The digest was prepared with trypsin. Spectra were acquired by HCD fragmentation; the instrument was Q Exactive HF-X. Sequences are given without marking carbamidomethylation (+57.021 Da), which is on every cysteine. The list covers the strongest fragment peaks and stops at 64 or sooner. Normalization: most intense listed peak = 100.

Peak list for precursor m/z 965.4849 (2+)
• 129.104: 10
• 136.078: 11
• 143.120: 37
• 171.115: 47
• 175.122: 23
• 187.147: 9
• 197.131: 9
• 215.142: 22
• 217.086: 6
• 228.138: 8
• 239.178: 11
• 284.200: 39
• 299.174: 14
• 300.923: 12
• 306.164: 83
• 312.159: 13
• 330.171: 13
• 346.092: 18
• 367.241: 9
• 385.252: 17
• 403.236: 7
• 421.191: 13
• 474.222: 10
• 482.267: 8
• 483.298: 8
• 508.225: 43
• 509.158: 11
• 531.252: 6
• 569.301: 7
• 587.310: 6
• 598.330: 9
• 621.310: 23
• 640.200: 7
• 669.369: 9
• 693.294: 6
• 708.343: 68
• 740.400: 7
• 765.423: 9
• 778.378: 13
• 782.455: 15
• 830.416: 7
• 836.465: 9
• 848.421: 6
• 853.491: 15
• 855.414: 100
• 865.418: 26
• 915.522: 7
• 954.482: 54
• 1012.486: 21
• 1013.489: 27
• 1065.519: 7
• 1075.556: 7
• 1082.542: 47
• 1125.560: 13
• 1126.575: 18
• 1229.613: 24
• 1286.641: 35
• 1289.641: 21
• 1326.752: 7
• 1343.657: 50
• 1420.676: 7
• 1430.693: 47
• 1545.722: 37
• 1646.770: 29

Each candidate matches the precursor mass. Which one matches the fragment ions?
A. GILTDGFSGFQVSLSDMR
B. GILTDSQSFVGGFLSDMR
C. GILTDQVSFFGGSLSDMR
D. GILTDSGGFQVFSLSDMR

Option D: GILTDSGGFQVFSLSDMR. Matched b and y ion counts: 14 for A, 13 for B, 12 for C and 21 for D.

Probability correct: 0.99
Peak identities: a2 = 143.120 | b2 = 171.115 | y1 = 175.122 | int LT-CO = 187.147 | int LT-H2O = 197.131 | int LT = 215.142 | int TD = 217.086 | int QV = 228.138 | b3 = 284.200 | y2 = 306.164 | int LTD-H2O = 312.159 | int LTD = 330.171 | b4-H2O = 367.241 | b4 = 385.252 | y3 = 421.191 | b5-H2O = 482.267 | y4 = 508.225 | b6-H2O = 569.301 | b6 = 587.310 | y5 = 621.310 | y6 = 708.343 | b9-H2O = 830.416 | b9 = 848.421 | y7 = 855.414 | y8 = 954.482 | y9-NH3 = 1065.519 | b11 = 1075.556 | y9 = 1082.542 | y10 = 1229.613 | y11 = 1286.641 | y12 = 1343.657 | y13 = 1430.693 | y14 = 1545.722 | y15 = 1646.770